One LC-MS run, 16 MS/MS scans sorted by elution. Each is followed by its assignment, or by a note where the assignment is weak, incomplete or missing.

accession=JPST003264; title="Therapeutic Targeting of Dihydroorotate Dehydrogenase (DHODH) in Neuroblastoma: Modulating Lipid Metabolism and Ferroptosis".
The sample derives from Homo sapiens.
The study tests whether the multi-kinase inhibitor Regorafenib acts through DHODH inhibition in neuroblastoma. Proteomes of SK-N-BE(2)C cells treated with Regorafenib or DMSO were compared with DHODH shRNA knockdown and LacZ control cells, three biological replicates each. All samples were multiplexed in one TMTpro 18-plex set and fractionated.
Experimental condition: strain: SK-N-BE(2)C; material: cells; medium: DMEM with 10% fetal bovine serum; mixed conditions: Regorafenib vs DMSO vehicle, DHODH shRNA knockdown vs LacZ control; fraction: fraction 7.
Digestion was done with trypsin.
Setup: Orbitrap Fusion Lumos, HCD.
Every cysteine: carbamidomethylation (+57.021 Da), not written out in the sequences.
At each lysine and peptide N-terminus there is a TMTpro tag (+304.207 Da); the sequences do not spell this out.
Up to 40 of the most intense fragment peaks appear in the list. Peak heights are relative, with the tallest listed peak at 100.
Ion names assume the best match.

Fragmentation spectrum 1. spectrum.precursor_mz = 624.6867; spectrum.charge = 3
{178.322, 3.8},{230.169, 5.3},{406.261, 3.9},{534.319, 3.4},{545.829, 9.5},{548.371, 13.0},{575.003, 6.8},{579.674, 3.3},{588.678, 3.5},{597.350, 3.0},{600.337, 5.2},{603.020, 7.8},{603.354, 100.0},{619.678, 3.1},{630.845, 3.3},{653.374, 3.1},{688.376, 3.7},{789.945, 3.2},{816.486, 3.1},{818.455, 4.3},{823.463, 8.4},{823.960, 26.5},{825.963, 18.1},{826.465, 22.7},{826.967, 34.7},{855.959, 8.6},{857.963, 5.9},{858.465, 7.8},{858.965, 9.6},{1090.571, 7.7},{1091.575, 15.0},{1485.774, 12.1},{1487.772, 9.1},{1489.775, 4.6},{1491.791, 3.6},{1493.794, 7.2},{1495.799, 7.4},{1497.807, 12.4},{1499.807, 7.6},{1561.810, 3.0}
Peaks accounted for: 406.261: b1 | 534.319: b2 | 545.829: y7(2+) | 548.371: y2 | 603.354: parent-CH4SO(3+) | 816.486: y4-NH3
Assignment: TQM(+15.99)TSAVREPK
Match confidence: 0.90
Runners-up: n/a
Formula: C67[13C]14H140N18[15N]4O25S
Precursor mass error: -2.6 ppm
Organism: Homo sapiens

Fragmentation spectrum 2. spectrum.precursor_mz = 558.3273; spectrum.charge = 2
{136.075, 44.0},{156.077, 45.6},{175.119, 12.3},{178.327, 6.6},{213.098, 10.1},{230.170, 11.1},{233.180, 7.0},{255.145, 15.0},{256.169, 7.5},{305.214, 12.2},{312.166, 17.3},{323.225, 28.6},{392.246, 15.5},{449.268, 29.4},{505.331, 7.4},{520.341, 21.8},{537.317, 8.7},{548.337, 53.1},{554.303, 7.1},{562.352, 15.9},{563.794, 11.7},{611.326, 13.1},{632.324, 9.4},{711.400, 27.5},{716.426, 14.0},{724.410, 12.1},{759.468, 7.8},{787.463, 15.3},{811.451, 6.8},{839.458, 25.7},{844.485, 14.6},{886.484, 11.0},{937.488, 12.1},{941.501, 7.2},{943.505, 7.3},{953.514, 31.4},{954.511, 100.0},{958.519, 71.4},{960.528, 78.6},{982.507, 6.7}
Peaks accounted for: 175.119: y1 | 255.145: y2-NH3 | 305.214: whole tag | 312.166: y3-NH3 | 392.246: b1 | 505.331: b2 | 554.303: y6 | 562.352: b3 | 611.326: y7 | 716.426: b5 | 724.410: y8 | 759.468: a6 | 787.463: b6 | 844.485: b7
Assignment: SLGPGAGPR
Match confidence: 0.99
Runners-up: n/a
Formula: C42[13C]7H83N13[15N]2O14
Precursor mass error: -1.7 ppm
Organism: Homo sapiens

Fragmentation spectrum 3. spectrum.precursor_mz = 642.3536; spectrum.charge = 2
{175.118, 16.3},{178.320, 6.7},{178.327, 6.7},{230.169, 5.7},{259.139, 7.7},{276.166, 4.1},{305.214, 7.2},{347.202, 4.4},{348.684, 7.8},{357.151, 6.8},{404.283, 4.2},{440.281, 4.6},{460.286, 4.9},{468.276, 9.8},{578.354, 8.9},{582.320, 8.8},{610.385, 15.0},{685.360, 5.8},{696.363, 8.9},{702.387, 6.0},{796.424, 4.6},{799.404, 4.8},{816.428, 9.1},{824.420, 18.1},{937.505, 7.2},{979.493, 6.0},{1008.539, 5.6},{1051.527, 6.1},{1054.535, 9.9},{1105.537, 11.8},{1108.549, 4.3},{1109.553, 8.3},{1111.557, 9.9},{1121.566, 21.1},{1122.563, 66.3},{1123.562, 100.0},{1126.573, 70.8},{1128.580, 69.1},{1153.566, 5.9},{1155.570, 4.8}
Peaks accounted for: 175.118: y1 | 259.139: y2-NH3 | 276.166: y2 | 305.214: whole tag | 347.202: y3 | 357.151: internal NNQ | 440.281: a1 | 460.286: y4 | 468.276: b1 | 582.320: b2 | 685.360: y6-NH3 | 696.363: b3 | 702.387: y6 | 796.424: a4 | 799.404: y7-NH3 | 816.428: y7 | 824.420: b4 | 937.505: b5 | 1008.539: b6
Assignment: YNNQLATR
Match confidence: 0.99
Runners-up: n/a
Formula: C49[13C]7H91N15[15N]2O17
Precursor mass error: -2.2 ppm
Organism: Homo sapiens

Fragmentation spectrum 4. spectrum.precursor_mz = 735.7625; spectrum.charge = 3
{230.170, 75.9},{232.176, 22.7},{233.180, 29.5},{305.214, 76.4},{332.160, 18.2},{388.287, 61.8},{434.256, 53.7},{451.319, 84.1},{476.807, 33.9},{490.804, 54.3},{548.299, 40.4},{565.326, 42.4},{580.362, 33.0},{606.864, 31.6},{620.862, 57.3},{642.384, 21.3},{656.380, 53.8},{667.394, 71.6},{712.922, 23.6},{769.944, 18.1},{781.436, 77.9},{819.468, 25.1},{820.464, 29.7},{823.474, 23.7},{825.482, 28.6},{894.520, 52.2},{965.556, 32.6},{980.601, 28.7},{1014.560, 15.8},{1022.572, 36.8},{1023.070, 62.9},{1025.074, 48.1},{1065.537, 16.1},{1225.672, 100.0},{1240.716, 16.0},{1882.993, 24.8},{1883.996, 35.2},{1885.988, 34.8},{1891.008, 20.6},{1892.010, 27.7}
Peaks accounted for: 305.214: whole tag | 332.160: internal PYA | 434.256: b1 | 451.319: y1 | 490.804: b3(2+) | 548.299: b2 | 580.362: y2 | 620.862: b5(2+) | 656.380: b6(2+) | 667.394: y3 | 712.922: b7(2+) | 769.944: b8(2+) | 781.436: y4 | 894.520: y5 | 965.556: y6 | 980.601: b3 | 1225.672: y8 | 1240.716: b5
Assignment: ENKPYALNSEK
Match confidence: 0.99
Runners-up: n/a
Formula: C80[13C]21H164N18[15N]6O29
Precursor mass error: +1.5 ppm
Organism: Homo sapiens

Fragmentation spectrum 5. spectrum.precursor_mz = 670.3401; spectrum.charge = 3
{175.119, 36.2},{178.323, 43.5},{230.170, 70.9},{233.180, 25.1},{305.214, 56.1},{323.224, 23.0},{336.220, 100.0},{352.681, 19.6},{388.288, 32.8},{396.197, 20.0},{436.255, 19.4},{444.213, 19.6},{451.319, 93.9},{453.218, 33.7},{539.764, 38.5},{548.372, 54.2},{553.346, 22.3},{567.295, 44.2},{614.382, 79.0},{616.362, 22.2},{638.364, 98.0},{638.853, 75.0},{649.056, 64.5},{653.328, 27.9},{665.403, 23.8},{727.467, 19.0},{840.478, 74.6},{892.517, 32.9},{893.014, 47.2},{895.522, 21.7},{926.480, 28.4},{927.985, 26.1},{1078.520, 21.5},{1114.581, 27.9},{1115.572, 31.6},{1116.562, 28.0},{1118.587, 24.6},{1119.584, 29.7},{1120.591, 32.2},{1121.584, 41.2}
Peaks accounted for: 305.214: whole tag | 352.681: b3(2+) | 396.197: b4(2+) | 436.255: b1 | 444.213: b5-H2O(2+) | 451.319: y1 | 453.218: b5(2+) | 567.295: b2 | 614.382: y2 | 727.467: y3
Assignment: MMHSNM(+15.99)ETLYK
Match confidence: 0.99
Runners-up: n/a
Formula: C74[13C]14H143N17[15N]4O25S3
Precursor mass error: -4.6 ppm
Organism: Homo sapiens

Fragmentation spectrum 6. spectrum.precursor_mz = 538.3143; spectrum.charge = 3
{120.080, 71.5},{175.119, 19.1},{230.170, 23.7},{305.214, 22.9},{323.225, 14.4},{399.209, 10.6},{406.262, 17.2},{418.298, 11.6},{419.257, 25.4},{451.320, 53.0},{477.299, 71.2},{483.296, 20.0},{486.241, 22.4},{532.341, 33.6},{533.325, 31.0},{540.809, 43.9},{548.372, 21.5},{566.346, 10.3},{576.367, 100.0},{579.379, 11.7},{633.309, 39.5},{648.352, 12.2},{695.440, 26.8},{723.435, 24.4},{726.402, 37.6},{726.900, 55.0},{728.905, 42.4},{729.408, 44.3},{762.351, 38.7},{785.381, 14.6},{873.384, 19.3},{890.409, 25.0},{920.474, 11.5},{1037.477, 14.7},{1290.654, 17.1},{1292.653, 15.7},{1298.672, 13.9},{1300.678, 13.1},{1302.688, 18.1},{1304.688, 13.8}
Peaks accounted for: 120.080: imm(F) | 305.214: whole tag | 418.298: b1 | 451.320: y1 | 483.296: y5(2+) | 533.325: b2 | 540.809: y6(2+) | 648.352: b3 | 695.440: y3
Assignment: LDDRNPFK
Match confidence: 0.99
Runners-up: n/a
Formula: C60[13C]14H119N15[15N]4O20
Precursor mass error: -1.2 ppm
Organism: Homo sapiens

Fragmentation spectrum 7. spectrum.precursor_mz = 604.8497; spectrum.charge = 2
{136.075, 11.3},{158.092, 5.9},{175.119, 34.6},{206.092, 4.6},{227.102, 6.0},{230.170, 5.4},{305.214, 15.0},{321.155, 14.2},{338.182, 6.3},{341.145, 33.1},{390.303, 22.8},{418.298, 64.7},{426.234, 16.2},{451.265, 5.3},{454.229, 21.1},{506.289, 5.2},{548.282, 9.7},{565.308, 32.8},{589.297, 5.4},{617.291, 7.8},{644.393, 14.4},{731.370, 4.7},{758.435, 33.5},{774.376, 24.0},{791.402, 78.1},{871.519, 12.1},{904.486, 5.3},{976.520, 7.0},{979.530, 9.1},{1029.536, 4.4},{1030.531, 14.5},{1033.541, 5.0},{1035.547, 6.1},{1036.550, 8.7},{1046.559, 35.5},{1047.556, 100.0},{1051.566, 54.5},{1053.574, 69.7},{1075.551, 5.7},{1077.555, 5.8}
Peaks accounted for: 136.075: imm(Y) | 158.092: y1-NH3 | 175.119: y1 | 227.102: internal PE | 305.214: whole tag | 321.155: y2-NH3 | 338.182: y2 | 341.145: internal PEN | 390.303: a1 | 418.298: b1 | 451.265: y3 | 454.229: internal PENI | 548.282: y4-NH3 | 565.308: y4 | 617.291: internal PENIY | 644.393: b3 | 758.435: b4 | 774.376: y6-NH3 | 791.402: y6 | 871.519: b5
Assignment: IPENIYR
Match confidence: 0.99
Runners-up: n/a
Formula: C49[13C]7H90N12[15N]2O15
Precursor mass error: -3.1 ppm
Organism: Homo sapiens

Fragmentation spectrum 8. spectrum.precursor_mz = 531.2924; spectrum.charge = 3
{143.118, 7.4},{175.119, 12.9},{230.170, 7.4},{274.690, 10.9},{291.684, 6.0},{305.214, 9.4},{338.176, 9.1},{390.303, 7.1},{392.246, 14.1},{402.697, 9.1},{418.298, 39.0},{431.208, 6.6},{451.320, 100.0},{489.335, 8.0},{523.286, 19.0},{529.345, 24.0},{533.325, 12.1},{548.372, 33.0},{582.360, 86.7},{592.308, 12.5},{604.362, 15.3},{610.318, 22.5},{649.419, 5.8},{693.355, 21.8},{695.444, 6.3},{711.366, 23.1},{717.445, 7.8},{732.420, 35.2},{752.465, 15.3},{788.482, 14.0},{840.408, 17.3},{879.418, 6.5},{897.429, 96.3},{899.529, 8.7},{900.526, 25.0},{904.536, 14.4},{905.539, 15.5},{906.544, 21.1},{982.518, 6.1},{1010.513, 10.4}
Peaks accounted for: 291.684: y2(2+) | 305.214: whole tag | 392.246: b1 | 451.320: y1 | 523.286: b2 | 582.360: y2 | 592.308: b3-H2O | 610.318: b3 | 693.355: b4-H2O | 695.444: y3 | 711.366: b4 | 752.465: y4 | 840.408: b5 | 879.418: b6-H2O | 897.429: b6 | 982.518: a7 | 1010.513: b7
Assignment: SMSTEGLMK
Match confidence: 0.99
Runners-up: n/a
Formula: C55[13C]14H120N12[15N]4O21S2
Precursor mass error: -3.3 ppm
Organism: Homo sapiens

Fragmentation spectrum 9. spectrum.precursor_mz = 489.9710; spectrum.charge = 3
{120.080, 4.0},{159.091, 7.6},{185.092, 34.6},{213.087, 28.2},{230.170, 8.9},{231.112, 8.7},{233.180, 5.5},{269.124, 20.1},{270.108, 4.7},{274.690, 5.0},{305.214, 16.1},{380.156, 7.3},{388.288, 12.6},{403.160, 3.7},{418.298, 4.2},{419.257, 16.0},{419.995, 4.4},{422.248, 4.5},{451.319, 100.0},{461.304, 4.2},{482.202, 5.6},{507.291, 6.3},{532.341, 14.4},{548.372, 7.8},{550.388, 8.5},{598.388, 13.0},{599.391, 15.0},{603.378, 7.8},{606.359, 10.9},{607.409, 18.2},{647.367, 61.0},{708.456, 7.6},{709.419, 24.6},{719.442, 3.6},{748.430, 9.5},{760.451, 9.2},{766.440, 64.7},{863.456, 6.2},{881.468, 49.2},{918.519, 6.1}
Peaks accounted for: 305.214: whole tag | 419.257: b1 | 451.319: y1 | 532.341: b2 | 550.388: y2 | 607.409: y3 | 647.367: b3 | 708.456: y4 | 760.451: b4 | 918.519: b6
Assignment: NLDITGVK
Match confidence: 0.99
Runners-up: n/a
Formula: C53[13C]14H116N12[15N]4O19
Precursor mass error: -2.9 ppm
Organism: Homo sapiens

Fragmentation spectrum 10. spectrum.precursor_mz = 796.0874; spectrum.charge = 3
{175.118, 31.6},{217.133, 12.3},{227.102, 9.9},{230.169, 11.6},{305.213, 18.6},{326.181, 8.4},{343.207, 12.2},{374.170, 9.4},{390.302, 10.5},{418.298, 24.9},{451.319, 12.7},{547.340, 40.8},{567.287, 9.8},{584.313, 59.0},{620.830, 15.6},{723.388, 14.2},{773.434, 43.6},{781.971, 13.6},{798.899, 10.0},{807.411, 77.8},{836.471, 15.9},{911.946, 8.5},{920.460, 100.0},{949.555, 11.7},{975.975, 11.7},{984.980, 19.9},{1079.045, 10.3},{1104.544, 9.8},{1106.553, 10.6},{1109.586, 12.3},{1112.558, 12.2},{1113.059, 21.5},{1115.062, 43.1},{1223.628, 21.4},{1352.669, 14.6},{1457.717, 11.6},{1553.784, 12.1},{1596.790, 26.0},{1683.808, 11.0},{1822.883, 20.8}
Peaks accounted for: 175.118: y1 | 227.102: internal EP | 305.213: whole tag | 326.181: y3-NH3 | 343.207: y3 | 374.170: internal EPF | 390.302: a1 | 418.298: b1 | 547.340: b2 | 567.287: y6-NH3 | 584.313: y6 | 620.830: y11(2+) | 723.388: y7-NH3 | 773.434: b4 | 798.899: y14-NH3(2+) | 807.411: y14(2+) | 836.471: y8-NH3 | 911.946: y16-NH3(2+) | 920.460: y16(2+) | 949.555: y9-NH3 | 975.975: y17-H2O(2+) | 984.980: y17(2+) | 1109.586: y10-NH3 | 1223.628: y11-NH3 | 1352.669: y12-NH3 | 1596.790: y14-NH3 | 1822.883: y16-NH3
Assignment: IEPEPFENCLLRPGSPAR
Match confidence: 0.90
Runners-up: n/a
Formula: C99[13C]7H169N27[15N]2O31S
Precursor mass error: -1.3 ppm
Organism: Homo sapiens

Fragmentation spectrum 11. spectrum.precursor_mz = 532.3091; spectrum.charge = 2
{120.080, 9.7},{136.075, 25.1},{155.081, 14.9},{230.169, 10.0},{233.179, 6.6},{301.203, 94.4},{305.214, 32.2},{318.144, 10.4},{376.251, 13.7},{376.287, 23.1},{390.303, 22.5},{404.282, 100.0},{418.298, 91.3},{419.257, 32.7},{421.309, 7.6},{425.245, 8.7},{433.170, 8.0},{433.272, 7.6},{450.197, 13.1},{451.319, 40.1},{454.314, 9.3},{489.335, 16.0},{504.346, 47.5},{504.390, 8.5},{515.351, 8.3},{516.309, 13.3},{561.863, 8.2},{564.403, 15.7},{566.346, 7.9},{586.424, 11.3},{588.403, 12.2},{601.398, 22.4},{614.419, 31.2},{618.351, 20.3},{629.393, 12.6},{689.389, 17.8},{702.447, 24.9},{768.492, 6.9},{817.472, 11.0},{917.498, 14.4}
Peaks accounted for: 136.075: imm(Y) | 305.214: whole tag | 318.144: internal PGY | 390.303: a1 | 418.298: b1 | 433.170: y4-NH3 | 450.197: y4 | 515.351: b2 | 586.424: a3 | 614.419: b3 | 768.492: b5
Assignment: LPVPGYN
Match confidence: 0.95
Runners-up: n/a
Formula: C44[13C]7H79N9[15N]2O13
Precursor mass error: +0.2 ppm
Organism: Homo sapiens

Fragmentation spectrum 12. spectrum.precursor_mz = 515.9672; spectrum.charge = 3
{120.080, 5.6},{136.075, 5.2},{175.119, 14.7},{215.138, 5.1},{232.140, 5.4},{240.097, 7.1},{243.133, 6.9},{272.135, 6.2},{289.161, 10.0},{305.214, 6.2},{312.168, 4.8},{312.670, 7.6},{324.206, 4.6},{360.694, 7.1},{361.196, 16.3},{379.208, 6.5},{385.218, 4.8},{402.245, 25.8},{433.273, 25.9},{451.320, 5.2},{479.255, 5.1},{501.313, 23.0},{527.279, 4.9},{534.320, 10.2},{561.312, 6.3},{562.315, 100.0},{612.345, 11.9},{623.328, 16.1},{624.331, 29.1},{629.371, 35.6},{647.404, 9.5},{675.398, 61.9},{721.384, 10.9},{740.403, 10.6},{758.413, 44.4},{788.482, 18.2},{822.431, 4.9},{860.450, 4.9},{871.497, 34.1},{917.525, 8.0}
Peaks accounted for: 175.119: y1 | 215.138: internal EI-CO | 243.133: internal EI | 272.135: y2-NH3 | 289.161: y2 | 305.214: whole tag | 385.218: y3-NH3 | 402.245: y3 | 433.273: b1 | 501.313: y4 | 534.320: a2 | 562.315: b2 | 612.345: y5-NH3 | 629.371: y5 | 647.404: a3 | 675.398: b3 | 740.403: y6-H2O | 758.413: y6 | 788.482: b4 | 871.497: y7 | 917.525: b5
Assignment: QEILEQVLNR
Match confidence: 0.99
Runners-up: n/a
Formula: C61[13C]7H117N17[15N]2O21
Precursor mass error: -3.2 ppm
Organism: Homo sapiens

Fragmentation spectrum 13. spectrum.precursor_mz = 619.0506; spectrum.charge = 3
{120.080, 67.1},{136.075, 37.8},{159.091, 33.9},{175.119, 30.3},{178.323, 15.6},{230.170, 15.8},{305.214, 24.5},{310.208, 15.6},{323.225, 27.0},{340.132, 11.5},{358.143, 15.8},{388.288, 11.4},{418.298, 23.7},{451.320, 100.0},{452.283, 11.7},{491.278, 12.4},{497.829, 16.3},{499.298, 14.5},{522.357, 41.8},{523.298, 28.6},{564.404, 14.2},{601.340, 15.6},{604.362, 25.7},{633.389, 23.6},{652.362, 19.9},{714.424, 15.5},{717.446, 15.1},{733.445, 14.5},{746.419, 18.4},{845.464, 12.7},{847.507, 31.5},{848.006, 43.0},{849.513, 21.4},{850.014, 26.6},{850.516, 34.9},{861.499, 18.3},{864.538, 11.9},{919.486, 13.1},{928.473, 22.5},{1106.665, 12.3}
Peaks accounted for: 175.119: y1 | 305.214: whole tag | 497.829: y8(2+) | 499.298: y4 | 633.389: b3 | 861.499: b5 | 864.538: y7-NH3 | 1106.665: y9-NH3
Assignment: QSLVELLIRPVQR
Match confidence: 0.90
Runners-up: n/a
Formula: C77[13C]7H148N22[15N]2O22
Precursor mass error: -4.1 ppm
Organism: Homo sapiens

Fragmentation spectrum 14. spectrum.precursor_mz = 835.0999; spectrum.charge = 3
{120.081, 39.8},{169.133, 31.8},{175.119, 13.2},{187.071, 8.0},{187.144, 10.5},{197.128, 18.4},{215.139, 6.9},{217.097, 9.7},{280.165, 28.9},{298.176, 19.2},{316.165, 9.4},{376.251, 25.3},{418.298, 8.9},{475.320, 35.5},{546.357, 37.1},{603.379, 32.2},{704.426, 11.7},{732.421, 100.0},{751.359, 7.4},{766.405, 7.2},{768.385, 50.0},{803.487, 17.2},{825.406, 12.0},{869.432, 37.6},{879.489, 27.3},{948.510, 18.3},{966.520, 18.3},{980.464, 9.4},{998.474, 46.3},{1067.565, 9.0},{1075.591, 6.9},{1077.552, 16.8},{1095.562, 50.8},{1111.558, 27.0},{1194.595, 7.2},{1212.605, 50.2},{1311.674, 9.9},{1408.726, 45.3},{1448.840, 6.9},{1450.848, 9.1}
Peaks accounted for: 120.081: imm(F) | 169.133: internal PV-CO | 175.119: y1 | 187.071: internal GE | 187.144: internal TL-CO | 197.128: internal PV | 215.139: internal TL | 280.165: internal PVT-H2O | 298.176: internal PVT | 316.165: internal PAF | 376.251: b1 | 475.320: b2 | 546.357: b3 | 603.379: b4 | 704.426: a5 | 732.421: b5 | 751.359: y6-NH3 | 768.385: y6 | 869.432: y7 | 879.489: b6 | 948.510: b7-H2O | 966.520: b7 | 980.464: y8-H2O | 998.474: y8 | 1067.565: a8 | 1077.552: b8-H2O | 1095.562: b8 | 1111.558: y9 | 1194.595: y10-H2O | 1212.605: y10 | 1311.674: y11 | 1408.726: y12
Assignment: AVAGEFSEPVTLETPAFMFR
Match confidence: 0.99
Runners-up: n/a
Formula: C109[13C]7H176N24[15N]2O33S
Precursor mass error: -0.4 ppm
Organism: Homo sapiens

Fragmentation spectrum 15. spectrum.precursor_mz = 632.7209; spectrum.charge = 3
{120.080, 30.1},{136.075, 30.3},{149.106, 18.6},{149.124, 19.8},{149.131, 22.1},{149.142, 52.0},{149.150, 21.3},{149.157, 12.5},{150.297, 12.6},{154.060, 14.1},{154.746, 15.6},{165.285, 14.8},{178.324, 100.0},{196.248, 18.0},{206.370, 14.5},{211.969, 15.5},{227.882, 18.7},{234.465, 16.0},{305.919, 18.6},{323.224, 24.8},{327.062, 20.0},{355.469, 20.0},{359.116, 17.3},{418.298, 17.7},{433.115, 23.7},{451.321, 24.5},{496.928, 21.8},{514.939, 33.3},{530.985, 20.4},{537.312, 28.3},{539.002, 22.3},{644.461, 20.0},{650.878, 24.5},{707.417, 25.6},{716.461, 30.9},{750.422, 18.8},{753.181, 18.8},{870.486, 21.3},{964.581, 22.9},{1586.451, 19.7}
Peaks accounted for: nothing assigned
Assignment: no confident match

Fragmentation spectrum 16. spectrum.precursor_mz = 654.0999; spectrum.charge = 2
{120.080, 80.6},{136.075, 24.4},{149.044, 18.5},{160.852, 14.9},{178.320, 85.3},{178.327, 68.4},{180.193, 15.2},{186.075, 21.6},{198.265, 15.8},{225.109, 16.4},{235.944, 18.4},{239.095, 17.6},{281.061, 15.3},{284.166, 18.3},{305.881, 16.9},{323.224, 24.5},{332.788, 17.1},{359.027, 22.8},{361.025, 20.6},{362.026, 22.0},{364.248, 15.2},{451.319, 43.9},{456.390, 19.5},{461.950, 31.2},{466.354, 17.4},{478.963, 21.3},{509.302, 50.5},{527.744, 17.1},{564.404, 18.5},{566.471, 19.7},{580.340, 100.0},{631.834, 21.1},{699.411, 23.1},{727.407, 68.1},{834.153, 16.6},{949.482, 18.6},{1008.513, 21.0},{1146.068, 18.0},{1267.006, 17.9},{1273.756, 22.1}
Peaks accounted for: nothing assigned
Assignment: no reliable match